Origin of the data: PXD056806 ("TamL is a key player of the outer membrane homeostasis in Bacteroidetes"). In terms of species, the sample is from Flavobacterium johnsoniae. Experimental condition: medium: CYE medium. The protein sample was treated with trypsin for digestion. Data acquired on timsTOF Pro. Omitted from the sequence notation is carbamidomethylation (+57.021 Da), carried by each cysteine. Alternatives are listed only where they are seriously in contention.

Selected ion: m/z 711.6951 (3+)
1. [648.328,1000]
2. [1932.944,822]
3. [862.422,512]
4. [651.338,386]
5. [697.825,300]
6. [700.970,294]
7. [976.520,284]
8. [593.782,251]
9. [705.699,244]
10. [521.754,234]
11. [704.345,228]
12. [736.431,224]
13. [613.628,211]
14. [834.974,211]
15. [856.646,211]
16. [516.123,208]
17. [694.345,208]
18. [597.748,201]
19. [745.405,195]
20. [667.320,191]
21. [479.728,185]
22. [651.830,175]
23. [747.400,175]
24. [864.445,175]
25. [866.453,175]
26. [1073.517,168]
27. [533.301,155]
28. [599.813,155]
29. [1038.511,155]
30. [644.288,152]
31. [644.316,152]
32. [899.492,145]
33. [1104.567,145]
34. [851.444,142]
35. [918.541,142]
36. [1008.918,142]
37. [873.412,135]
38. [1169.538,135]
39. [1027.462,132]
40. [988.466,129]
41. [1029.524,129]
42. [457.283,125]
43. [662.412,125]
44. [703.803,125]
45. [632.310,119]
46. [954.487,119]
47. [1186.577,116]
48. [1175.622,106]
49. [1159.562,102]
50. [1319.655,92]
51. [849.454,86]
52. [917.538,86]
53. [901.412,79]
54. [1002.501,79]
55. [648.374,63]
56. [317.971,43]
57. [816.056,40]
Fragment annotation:
* 533.301 = y5
* 648.328 = y6
* 747.400 = y7
* 862.422 = y8
* 1104.567 = y10
* 745.405 = y14 2+
* 1932.944 = y18
* 644.288 = b6
* 1029.524 = b10
* 705.699 = prec-H2O 3+
Sequences that fit: {"SIGQEESKGIEIDVN[Deamidated]GSITR": "90%"}
Modifications: deamidation on N15
Molecular formula: C88H149N25O36
Calculated mass: 2132.0597 Da
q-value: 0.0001
Protein match: Iron complex outermembrane recepter protein (SAMN05444388_11214, A0A1M5TRN1)
Observed mass: 2132.063 Da